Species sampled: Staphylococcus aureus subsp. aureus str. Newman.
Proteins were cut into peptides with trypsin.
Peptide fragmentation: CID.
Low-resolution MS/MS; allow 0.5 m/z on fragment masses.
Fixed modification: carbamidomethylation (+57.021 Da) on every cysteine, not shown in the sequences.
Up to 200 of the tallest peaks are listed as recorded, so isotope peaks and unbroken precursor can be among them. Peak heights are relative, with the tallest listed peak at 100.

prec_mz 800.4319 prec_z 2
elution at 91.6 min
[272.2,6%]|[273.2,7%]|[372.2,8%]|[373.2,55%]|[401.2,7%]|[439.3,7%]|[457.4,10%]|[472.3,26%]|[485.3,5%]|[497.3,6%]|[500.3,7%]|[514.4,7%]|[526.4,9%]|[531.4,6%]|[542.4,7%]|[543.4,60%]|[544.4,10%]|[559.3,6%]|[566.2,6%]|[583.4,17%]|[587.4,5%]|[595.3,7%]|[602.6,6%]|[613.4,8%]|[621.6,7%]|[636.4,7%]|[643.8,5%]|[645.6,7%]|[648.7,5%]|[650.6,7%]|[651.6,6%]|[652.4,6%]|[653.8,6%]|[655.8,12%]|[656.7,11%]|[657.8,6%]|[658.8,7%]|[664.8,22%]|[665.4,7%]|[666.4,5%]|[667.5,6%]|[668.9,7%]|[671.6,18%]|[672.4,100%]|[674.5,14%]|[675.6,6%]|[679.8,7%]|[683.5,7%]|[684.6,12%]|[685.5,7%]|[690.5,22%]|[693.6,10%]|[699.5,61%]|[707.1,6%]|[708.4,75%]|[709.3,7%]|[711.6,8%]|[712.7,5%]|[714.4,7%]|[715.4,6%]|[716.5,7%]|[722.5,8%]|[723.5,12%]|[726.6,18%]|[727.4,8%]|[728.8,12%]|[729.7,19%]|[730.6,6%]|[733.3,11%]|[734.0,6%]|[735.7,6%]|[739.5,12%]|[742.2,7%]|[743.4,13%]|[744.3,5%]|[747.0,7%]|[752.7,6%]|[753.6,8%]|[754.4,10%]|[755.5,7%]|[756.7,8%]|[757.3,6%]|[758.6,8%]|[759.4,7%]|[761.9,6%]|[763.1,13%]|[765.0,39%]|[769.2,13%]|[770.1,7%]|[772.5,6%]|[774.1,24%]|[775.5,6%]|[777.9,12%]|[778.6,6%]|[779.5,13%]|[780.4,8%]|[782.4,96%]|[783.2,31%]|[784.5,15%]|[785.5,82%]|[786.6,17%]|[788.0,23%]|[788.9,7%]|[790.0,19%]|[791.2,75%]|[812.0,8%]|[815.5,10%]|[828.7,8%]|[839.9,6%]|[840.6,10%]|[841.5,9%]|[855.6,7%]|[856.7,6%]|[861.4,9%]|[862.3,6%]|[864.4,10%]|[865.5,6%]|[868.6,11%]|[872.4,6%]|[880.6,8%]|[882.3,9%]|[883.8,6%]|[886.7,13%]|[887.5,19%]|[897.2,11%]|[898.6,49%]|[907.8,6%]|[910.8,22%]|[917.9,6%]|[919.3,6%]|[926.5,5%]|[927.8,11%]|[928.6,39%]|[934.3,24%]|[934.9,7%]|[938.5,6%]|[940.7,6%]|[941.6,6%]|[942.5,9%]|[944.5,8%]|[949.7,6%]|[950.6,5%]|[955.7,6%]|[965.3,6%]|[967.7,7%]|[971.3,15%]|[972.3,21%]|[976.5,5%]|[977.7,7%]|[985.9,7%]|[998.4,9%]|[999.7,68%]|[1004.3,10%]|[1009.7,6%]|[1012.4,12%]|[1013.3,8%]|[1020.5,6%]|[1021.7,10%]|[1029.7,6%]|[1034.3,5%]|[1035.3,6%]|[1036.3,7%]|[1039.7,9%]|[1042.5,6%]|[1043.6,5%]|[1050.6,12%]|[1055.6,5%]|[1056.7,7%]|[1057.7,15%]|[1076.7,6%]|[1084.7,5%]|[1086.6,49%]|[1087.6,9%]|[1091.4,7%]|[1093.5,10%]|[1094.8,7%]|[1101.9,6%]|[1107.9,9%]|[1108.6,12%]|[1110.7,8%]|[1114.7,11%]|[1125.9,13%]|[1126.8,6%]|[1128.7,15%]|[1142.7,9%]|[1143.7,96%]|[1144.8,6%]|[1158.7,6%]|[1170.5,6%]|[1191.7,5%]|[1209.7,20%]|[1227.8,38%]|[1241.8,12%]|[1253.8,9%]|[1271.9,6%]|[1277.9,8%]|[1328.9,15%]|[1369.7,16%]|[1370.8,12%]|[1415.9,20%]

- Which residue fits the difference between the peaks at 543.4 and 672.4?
  Delta = 129.0; match: glutamate (E) (residue mass 129.0).

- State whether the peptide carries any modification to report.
  Yes, it has a heavy SILAC label on R16.

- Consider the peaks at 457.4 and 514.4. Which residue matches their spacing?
  Gap 57.0: glycine (G), residue mass 57.0.

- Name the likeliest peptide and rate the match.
  AISGQGSTLIEAVTSR(+10.01)
Conf.: confident, 99%
Also possible: none

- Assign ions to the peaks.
  y3 373.2
y4 472.3
y5 543.4
y6 672.4
y7 785.5
y8 898.6
y9 999.7
y10 1086.6
y11 1143.7
y14++ 708.4
y15++ 765.0
b5 457.4
b6 514.4
b9 815.5
b10 928.6
b11 1057.7
b12 1128.7
b13 1227.8
y5-NH3 526.4
y8-H2O 880.6
y12-H2O 1253.8
b5-H2O 439.3
b6-NH3 497.3
b7-H2O 583.4
b12-H2O 1110.7
b13-H2O 1209.7
y13 or b14 1328.9
b15 or y14 1415.9
p-H2O++ 791.2
y5 isotope 544.4
y7 isotope 786.6
y10 isotope 1087.6
y11 isotope 1144.8

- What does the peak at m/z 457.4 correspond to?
  m/z 457.4 is due to b5, that is, the first 5 residues (AISGQ), charge 1+.

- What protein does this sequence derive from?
  2-oxoisovalerate dehydrogenase subunit alpha (NWMN_1423, A0A0H3K8A9), residues 230 to 245.